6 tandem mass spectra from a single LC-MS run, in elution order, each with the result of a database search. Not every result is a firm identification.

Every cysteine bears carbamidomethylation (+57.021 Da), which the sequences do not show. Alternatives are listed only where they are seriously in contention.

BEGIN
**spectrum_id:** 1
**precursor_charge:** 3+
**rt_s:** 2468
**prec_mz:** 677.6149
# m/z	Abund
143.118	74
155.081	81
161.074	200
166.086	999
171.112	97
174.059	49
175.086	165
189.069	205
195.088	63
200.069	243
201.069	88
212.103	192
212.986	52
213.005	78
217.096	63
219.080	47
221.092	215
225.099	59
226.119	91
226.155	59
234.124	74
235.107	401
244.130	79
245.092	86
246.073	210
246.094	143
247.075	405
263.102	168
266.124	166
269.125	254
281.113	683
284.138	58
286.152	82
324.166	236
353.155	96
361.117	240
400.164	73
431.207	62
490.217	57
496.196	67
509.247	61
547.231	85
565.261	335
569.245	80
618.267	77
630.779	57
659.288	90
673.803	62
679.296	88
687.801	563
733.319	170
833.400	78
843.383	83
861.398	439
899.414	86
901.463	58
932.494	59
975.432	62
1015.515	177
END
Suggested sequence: KDAGHSHGAPGGGMGGMGGMDF (prob. 85%); or other (prob. 15%)
Peak identities: y1 (166.09) | y2 (281.11) | b2 (244.13) | b5 (509.25) | b9 (861.40) | b13^2 (565.26) | b14^2 (630.78) | b15^2 (659.29) | b16^2 (687.80) | y2-18 (263.10) | b2-18 (226.12) | b9-18 (843.38) | b16-17^2 (679.30) | a9 (833.40) | int. PG (155.08) | int. GM-28 (161.07) | int. GM (189.07) | int. GH (195.09) | int. PGG (212.10) | int. MD-28 (219.08) | int. HS (225.10) | int. MD (247.08) | int. AGH (266.12) | int. PGGG (269.13) | int. AGHS (353.16) | int. GGMD (361.12) | int. PGGGM (400.16)

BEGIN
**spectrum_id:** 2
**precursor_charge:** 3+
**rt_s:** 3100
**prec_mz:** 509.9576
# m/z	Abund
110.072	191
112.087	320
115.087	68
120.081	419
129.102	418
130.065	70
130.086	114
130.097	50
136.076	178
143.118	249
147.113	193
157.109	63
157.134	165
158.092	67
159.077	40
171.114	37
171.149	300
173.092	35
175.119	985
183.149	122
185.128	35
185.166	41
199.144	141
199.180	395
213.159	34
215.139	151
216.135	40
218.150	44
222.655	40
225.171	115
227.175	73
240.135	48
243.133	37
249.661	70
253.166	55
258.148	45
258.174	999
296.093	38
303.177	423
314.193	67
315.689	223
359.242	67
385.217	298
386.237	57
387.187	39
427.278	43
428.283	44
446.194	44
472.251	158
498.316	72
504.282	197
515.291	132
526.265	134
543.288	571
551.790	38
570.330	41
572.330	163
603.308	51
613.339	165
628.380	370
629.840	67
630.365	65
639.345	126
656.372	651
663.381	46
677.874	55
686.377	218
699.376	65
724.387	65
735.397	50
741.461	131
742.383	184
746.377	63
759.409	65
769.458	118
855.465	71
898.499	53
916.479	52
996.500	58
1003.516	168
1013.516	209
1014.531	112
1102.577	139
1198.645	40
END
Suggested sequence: no reliable match

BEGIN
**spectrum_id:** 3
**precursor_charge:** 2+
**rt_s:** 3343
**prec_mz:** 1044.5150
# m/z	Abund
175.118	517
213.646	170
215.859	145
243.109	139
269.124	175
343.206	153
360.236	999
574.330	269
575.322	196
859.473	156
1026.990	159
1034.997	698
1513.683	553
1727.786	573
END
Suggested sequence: ERPGESEVMNVIGDVDGKR picked at isotope +1 (prob. 60%); or other (prob. 40%)
Peak identities: y1 (175.12) | y3 (360.24) | y5 (574.33) | b14 (1513.68) | b16 (1727.79) | y3-17 (343.21) | b2-17 (269.12) | precursor-18^2 (1035.00)

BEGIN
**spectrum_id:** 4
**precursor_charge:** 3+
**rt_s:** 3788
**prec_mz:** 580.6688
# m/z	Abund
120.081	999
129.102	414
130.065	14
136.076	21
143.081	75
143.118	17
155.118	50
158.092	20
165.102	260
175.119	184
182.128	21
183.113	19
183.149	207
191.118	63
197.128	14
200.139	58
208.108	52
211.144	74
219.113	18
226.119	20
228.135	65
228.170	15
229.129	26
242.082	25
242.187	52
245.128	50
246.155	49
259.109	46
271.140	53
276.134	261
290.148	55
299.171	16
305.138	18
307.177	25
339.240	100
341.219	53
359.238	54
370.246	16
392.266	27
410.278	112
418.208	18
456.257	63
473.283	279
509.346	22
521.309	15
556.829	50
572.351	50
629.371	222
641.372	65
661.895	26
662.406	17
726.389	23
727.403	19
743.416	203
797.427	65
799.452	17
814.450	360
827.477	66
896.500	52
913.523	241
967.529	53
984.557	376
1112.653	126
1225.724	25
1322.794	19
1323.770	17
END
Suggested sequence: no peptide assigned

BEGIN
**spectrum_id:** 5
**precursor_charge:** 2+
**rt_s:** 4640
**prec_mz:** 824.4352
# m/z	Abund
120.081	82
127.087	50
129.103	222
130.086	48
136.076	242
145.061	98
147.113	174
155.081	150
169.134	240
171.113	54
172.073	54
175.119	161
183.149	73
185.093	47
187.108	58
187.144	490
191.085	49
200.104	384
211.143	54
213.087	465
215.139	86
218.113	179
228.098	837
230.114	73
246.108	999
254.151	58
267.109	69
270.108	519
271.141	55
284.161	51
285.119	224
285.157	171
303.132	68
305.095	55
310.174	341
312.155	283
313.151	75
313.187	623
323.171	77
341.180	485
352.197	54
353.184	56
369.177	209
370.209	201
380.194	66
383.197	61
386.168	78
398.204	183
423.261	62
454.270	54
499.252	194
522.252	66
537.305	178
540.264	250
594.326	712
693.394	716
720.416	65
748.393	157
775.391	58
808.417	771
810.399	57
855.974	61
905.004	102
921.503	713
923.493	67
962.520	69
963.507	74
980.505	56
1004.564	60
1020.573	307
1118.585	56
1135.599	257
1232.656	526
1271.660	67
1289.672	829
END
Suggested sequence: not identified

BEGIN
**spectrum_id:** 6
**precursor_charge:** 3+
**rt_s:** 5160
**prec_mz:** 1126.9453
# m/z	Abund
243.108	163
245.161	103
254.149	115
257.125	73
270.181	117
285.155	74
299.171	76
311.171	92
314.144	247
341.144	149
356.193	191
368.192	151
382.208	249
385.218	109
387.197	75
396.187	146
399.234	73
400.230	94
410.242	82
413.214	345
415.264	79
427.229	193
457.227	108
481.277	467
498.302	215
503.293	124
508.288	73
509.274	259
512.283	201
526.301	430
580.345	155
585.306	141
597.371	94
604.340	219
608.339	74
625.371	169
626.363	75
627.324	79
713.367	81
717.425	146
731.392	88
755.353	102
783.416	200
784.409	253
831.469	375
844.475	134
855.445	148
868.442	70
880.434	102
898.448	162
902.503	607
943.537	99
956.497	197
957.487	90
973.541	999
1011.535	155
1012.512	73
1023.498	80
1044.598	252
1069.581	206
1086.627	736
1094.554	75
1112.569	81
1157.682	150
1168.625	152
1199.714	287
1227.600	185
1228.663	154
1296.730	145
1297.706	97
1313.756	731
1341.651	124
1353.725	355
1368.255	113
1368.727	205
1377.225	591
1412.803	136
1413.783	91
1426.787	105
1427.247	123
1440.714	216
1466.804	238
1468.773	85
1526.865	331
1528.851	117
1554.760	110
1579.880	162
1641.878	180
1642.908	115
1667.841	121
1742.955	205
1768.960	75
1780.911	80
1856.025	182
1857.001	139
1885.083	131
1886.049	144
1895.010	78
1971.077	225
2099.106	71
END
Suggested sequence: LGGQAVVPGVGGTWKDLTDNVNLLAANLTTQVR picked at isotope +1 (prob. 99%)
Peak identities: y4 (503.29) | y5 (604.34) | y6 (717.43) | y7 (831.47) | y8 (902.50) | y9 (973.54) | y10 (1086.63) | y11 (1199.71) | y12 (1313.76) | y13 (1412.80) | y14 (1526.87) | y15 (1641.88) | y16 (1742.96) | y17 (1856.03) | y18 (1971.08) | y26^2 (1377.23) | y27^2 (1426.79) | b4 (356.19) | b5 (427.23) | b6 (526.30) | b7 (625.37) | y3-17 (385.22) | y12-17 (1296.73) | y26-17^2 (1368.73) | b6-18 (508.29) | b6-17 (509.27) | b7-17 (608.34) | a5 (399.23) | a6 (498.30) | a7 (597.37) | int. GGQ (243.11) | int. VPG (254.15) | int. GQA (257.13) | int. AVV (270.18) | int. QAV (299.17) | int. PGVG (311.17) | int. GGQA (314.14) | int. PGVGG (368.19)

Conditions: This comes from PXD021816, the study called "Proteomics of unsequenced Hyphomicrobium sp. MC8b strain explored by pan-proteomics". The biological source of the sample is Hyphomicrobium sp. MC8b. Recorded for this sample: strain: MC8b; material: cells; medium: mineral minimal medium; time: exponential phase; genome: PRJEB40967. Peptides were produced with trypsin as the protease. Spectra were acquired on Q Exactive HF.